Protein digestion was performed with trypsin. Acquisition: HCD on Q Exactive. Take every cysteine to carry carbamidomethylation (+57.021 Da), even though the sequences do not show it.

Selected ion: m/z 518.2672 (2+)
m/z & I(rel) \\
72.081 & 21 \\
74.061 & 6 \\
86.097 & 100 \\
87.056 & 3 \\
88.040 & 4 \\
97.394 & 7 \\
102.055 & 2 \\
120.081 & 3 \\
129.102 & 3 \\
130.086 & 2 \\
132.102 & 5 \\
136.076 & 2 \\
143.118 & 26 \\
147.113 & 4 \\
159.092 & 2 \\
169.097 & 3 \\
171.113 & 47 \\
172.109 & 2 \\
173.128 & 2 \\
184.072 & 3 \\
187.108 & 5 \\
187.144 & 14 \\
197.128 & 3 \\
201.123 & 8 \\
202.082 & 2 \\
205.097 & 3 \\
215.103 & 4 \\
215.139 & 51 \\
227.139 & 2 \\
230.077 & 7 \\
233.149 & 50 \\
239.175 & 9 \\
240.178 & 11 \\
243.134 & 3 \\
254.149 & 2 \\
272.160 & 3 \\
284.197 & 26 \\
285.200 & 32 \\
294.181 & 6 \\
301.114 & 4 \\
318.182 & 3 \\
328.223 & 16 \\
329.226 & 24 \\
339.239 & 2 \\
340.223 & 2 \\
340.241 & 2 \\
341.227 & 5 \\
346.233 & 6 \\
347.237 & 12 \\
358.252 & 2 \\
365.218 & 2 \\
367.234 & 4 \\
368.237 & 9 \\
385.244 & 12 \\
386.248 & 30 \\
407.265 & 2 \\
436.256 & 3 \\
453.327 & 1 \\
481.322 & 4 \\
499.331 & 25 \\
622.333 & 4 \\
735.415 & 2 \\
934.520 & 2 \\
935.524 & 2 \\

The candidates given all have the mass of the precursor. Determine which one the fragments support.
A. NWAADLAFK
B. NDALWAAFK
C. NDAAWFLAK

NDALWAAFK, option B.

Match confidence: very high, 99%
Peak labels: 86.097 [L/I immonium], 87.056 [a1], 88.040 [D immonium], 120.081 [F immonium], 129.102 [y1-H2O], 130.086 [y1-NH3], 147.113 [y1], 159.092 [W immonium], 202.082 [a2], 230.077 [b2], 294.181 [y2], 301.114 [b3], 365.218 [y3], 436.256 [y4], 622.333 [y5], 735.415 [y6]